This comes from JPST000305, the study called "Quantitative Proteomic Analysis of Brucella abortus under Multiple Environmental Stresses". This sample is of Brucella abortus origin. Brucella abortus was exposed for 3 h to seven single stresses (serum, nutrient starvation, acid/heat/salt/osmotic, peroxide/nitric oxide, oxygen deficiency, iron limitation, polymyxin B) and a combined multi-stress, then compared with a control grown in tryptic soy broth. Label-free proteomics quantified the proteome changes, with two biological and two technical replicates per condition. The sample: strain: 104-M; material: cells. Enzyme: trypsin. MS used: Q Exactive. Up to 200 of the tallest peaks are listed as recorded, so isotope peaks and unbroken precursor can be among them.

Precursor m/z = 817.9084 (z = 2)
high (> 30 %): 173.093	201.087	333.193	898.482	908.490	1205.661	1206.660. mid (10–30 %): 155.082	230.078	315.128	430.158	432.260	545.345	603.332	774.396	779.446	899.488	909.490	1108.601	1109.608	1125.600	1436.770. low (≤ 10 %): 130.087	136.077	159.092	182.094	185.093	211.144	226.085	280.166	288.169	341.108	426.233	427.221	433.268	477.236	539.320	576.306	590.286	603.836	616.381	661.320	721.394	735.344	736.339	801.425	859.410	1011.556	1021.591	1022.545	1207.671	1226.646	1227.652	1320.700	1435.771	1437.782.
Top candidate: AENDPSIEYALVWK, probability 0.99
Modified residues: none
Monoisotopic mass: 1633.7988 Da
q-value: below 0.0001
Protein: D-isomer specific 2-hydroxyacid dehydrogenase family protein (BruAb1_0005, Q57G06)
Precursor neutral mass: 1633.802 Da
Residues the ladder does not order: A1-E2, S6-I7, W13-K14
Ion assignments: 130.09: y1-NH3; 136.08: immonium Y; 159.09: immonium W; 173.09: a2; 185.09: internal PS; 201.09: b2; 230.08: internal ND; 315.13: b3; 333.19: y2; 427.22: internal PSIE; 430.16: b4; 432.26: y3; 477.24: internal IEYA; 545.35: y4; 590.29: internal PSIEY; 603.33: y10++; 603.84: y10++ iso1; 616.38: y5; 661.32: internal PSIEYA; 779.45: y6; 908.49: y7; 909.49: y7 iso1; 1108.60: y9; 1109.61: y9 iso1; 1205.66: y10; 1206.66: y10 iso1; 1207.67: y10 iso2; 1320.70: y11